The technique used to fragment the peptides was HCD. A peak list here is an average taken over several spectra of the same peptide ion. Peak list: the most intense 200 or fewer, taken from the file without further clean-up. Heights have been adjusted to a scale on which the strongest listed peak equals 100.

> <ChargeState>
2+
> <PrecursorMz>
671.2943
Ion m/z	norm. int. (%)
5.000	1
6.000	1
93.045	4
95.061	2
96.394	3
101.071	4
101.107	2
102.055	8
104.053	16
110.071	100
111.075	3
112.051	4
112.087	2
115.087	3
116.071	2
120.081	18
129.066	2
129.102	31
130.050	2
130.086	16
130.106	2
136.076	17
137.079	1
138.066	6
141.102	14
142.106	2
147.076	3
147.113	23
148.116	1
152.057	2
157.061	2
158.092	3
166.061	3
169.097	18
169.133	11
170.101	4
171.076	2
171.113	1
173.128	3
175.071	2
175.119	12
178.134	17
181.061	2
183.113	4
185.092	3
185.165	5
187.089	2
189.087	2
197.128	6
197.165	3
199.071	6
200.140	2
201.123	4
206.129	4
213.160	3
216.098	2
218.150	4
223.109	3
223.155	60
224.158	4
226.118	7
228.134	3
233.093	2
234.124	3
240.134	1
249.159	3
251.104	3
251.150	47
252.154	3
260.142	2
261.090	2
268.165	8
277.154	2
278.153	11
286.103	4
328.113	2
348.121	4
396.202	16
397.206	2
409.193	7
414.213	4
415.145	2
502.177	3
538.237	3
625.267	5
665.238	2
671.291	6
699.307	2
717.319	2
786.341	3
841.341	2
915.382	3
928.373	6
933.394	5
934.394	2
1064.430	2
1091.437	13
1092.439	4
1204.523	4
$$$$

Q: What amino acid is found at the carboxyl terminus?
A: K, that is, lysine.

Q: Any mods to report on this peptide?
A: None to report.

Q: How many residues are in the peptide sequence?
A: 11 residues long.

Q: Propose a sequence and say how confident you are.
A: HLYSSESEMMK
Match confidence: 0.99

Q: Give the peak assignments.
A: 101.107 imm K | 102.055 imm E | 104.053 imm M | 110.071 imm H | 111.075 imm H isotope | 129.102 y1-H2O | 130.086 y1-NH3 | 130.106 y1-H2O isotope | 136.076 imm Y | 137.079 imm Y isotope | 147.076 internal-SS-CO | 147.113 y1 | 148.116 y1 isotope | 157.061 internal-SS-H2O | 175.071 internal-SS | 223.109 internal-YS-CO | 223.155 a2 | 224.158 a2 isotope | 233.093 internal-EM-CO | 249.159 internal-LY-CO | 251.104 internal-YS | 251.150 b2 | 252.154 b2 isotope | 260.142 y2-H2O | 261.090 internal-EM | 277.154 internal-LY | 278.153 y2 | 348.121 internal-SEM | 396.202 b3-H2O | 397.206 b3-H2O isotope | 409.193 y3 | 414.213 b3 | 538.237 y4 | 625.267 y5 | 671.291 precursor++ | 699.307 b6-H2O | 717.319 b6 | 786.341 b7-H2O | 841.341 y7 | 915.382 b8-H2O | 928.373 y8 | 933.394 b8 | 934.394 b8 isotope | 1064.430 b9 | 1091.437 y9 | 1092.439 y9 isotope | 1204.523 y10

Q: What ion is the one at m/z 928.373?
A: The ion y8 accounts for m/z 928.373: the last 8 residues (SSESEMMK), charge 1+.

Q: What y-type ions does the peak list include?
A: y1, y2, y3, y4, y5, y7, y8, y9 and y10.